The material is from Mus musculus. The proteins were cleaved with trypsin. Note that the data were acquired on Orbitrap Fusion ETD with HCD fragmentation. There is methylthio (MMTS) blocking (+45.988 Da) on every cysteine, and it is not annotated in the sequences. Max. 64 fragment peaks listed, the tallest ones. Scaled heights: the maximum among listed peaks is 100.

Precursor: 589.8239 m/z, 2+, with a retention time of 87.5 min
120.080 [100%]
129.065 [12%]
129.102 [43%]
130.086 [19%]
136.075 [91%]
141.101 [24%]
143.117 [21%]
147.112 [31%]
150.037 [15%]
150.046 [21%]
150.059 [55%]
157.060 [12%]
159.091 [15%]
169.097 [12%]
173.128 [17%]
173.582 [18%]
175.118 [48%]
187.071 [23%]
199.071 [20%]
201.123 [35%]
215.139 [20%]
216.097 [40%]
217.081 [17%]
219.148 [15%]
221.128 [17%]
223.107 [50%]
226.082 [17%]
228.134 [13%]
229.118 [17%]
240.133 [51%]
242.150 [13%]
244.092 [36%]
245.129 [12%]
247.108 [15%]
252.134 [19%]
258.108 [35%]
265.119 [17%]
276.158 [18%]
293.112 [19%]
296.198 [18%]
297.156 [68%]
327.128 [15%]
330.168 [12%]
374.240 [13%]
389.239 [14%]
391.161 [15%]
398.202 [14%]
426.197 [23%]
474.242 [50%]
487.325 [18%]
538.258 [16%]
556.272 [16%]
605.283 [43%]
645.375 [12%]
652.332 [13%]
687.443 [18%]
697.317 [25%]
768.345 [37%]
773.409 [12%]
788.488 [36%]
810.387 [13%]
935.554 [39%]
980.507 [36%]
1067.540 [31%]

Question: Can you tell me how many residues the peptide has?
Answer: Its length is 10 residues.

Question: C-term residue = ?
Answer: K = lysine.

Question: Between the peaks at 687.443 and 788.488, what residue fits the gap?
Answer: With a residue mass of 101.048, threonine (T) matches the gap of 101.045.

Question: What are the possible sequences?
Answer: NEFTVTLQVK (confidence 99%)

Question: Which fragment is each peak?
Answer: {"y1": 147.112, "y3": 374.240, "y4": 487.325, "y6": 687.443, "y7": 788.488, "y8": 935.554, "b2": 244.092, "b3": 391.161, "y1-18": 129.102, "y1-17": 130.086, "b2-18": 226.082, "a2": 216.097, "imm(F)": 120.080}